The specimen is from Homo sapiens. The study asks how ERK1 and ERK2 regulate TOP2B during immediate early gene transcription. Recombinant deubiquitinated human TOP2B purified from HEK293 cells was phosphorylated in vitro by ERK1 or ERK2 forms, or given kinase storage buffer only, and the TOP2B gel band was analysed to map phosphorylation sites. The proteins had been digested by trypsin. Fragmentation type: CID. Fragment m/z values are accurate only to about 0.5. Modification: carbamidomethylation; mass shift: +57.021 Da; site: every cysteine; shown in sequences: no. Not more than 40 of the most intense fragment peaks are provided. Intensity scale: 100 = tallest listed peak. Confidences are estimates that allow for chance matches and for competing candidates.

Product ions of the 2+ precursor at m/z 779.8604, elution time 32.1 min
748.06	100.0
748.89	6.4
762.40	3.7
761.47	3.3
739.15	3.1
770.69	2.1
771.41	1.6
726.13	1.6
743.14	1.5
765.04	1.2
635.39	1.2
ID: unassigned